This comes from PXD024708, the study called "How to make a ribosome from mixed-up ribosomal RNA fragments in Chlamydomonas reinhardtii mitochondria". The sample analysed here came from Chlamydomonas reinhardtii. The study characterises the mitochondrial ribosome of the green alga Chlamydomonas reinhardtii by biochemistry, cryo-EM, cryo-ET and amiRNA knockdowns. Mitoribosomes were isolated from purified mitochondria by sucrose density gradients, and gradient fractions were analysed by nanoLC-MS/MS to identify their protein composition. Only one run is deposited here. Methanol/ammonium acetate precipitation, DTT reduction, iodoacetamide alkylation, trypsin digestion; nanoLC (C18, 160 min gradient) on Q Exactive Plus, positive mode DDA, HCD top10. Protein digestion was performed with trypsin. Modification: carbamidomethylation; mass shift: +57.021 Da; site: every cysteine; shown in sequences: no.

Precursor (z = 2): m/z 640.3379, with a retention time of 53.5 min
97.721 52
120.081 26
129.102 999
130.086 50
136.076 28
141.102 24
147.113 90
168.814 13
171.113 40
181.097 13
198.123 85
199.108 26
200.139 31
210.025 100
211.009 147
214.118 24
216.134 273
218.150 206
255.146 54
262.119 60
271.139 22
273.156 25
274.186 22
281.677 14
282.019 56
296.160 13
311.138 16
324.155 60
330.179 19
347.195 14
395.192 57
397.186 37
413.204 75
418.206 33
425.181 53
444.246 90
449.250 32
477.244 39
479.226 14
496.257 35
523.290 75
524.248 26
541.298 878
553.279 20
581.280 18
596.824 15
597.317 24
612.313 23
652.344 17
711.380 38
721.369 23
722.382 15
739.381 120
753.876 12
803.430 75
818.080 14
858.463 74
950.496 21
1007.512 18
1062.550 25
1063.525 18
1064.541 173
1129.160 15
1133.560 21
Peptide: SKGGFYVPPEAK (confidence 99%)
PTMs: none
Monoisotopic mass: 1278.6608 Da
Error: +0.3 ppm
Matched intensity: 79%
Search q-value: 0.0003
Organism: Chlamydomonas reinhardtii
Measured neutral mass: 1278.661 Da
Identified fragments:
97.721 52 ?
120.081 26 imm(F)
129.102 999 y(1)-H2O
130.086 50 y(1)-NH3
136.076 28 imm(Y)
141.102 24 ?
147.113 90 y(1)
168.814 13 ?
171.113 40 ?
181.097 13 ?
198.123 85 b(2)-H2O
199.108 26 b(2)-NH3
200.139 31 y(2)-H2O
210.025 100 ?
211.009 147 ?
214.118 24 ?
216.134 273 b(2)
218.150 206 y(2)
255.146 54 b(3)-H2O
262.119 60 int GGF
271.139 22 ?
273.156 25 b(3)
274.186 22 ?
281.677 14 ?
282.019 56 ?
296.160 13 ?
311.138 16 int FY
324.155 60 int PPE
330.179 19 b(4)
347.195 14 y(3)
395.192 57 int PPEA
397.186 37 ?
413.204 75 ?
418.206 33 ?
425.181 53 int GGFY
444.246 90 y(4)
449.250 32 a(5)
477.244 39 b(5)
479.226 14 ?
496.257 35 ?
523.290 75 y(5)-H2O
524.248 26 ?
541.298 878 y(5)
553.279 20 ?
581.280 18 ?
596.824 15 y(11)++
597.317 24 ?
612.313 23 ?
652.344 17 ?
711.380 38 a(7)
721.369 23 b(7)-H2O
722.382 15 ?
739.381 120 b(7)
753.876 12 ?
803.430 75 y(7)
818.080 14 ?
858.463 74 ?
950.496 21 y(8)
1007.512 18 y(9)
1062.550 25 ?
1063.525 18 ?
1064.541 173 y(10)
1129.160 15 ?
1133.560 21 b(11)